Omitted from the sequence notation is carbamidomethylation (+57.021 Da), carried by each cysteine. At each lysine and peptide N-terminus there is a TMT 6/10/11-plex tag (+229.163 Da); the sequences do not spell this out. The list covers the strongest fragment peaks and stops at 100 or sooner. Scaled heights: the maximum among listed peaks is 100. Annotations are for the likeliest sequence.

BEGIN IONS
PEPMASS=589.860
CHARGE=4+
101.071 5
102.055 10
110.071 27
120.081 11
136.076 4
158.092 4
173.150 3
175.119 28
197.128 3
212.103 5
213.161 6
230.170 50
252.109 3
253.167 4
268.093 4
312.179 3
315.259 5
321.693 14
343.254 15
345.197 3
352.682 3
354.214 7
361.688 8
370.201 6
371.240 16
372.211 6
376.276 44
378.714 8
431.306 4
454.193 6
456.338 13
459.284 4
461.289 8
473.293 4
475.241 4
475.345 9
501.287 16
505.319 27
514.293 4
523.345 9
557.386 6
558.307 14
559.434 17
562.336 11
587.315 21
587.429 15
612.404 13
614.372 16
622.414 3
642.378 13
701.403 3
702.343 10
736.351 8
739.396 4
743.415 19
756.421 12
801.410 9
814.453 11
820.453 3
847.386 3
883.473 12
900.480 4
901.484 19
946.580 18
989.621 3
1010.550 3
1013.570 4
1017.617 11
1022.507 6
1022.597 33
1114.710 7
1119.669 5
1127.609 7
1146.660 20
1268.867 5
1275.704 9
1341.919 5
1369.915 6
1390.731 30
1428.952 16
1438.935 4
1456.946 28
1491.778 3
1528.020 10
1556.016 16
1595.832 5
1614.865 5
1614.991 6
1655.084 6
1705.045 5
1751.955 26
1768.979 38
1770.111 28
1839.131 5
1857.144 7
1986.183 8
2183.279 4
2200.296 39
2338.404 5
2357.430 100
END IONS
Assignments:
- y1 +R, 175.119
- y3 +PV, 371.240
- y5 +SE, 587.315
- y6 +D, 702.343
- y7 +V, 801.410
- y8 +V, 900.480
- b1 +K, 587.429
- b5, 1268.867
- b6 +T, 1369.915
- b7 +S, 1456.946
- b8 +V, 1556.016
- b9 +V, 1655.084
- b10 +D, 1770.111
- b11 +S, 1857.144
- b12 +E, 1986.183
- y1-NH3, 158.092
- y3-NH3, 354.214
- b7-H2O, 1438.935
- b11-H2O, 1839.131
- a1, 559.434
- a6, 1341.919
- a7, 1428.952
- a8, 1528.020
- immonium E, 102.055
- tag ion, 230.170
Leading candidate: KPLKNTSVVDSEPVR, 0.99
PTMs: only the fixed ones
Elemental formula: C96[13C]12H185N24[15N]3O30
Intensity explained: 28%
Cleavages seen: 10 of 14
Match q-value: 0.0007
Protein: Nexilin (NEXN, Q0ZGT2)

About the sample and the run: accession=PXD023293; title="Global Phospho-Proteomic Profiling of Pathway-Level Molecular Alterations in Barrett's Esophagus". Sample from Homo sapiens. Recorded for this sample: material: esophageal biopsy; multiplexed: Barrett's esophagus, paired adjacent normal and non-Barrett's control biopsies. The protease here was trypsin. The mass spectrometer used for acquisition was Q Exactive HF-X. Note that fragments of known charge are reported as if singly charged.